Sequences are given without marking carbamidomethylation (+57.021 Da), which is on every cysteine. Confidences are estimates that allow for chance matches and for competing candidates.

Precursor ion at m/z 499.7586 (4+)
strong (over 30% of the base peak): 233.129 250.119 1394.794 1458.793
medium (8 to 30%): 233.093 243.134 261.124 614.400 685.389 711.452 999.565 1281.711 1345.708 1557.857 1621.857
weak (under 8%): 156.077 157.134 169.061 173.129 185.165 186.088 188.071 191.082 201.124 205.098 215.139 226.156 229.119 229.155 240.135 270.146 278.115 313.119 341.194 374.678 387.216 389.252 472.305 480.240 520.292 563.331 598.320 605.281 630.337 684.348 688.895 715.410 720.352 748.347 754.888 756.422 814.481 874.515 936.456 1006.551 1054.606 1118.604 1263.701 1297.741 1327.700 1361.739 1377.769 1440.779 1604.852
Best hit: NYPYPSRPM[Oxidation]YPPKTRL [0.99]
Mods: oxidation on M9; Elemental formula: C92H138N24O24S; Theoretical neutral mass: 1995.0037 Da; Mass error: +0.8 ppm; Intensity explained: 51%; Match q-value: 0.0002; Source protein: ATP synthase F(0) complex subunit B1, mitochondrial (asb-1, Q20053); Residues: 92-107; Observed mass: 1995.005 Da; Termini: one end was not made by the enzyme; Order not shown by the fragments: N1-Y2, S6-R7, P8-M9, P12-K13, T14-L16
Peak annotations:
- a_2, 250.119
- b_2, 278.115
- int(PSR), 341.194
- y_3, 389.252
- y_5, 614.400
- y_6, 711.452
- int(PSRPM[Oxidation]Y), 748.347
- y_7, 874.515
- y_9-64, 1054.606
- y_9, 1118.604
- y_11-64, 1297.741
- y_11, 1361.739
- y_12-64, 1394.794
- y_12-18, 1440.779
- y_12, 1458.793
- y_13-64, 1557.857
- y_13, 1621.857

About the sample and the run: Source species: Caenorhabditis elegans. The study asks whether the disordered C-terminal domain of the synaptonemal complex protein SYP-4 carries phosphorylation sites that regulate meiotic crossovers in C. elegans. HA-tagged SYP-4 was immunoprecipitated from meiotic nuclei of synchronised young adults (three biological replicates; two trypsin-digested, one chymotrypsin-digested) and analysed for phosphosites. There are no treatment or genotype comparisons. Recorded for this sample: strain: syp-4::ha(ie29); gfp::cosa-1(meIs8); genotype: HA-tagged SYP-4, GFP-tagged COSA-1; material: meiotic nuclei from germline; time: young adult (48 hours after L1); medium: peptone-enriched nematode growth medium with E. coli OP50; treatment: bait: anti-HA antibody (SYP-4::HA); extract: anti-HA immunoprecipitation, in-gel digestion. The proteins were cleaved with chymotrypsin.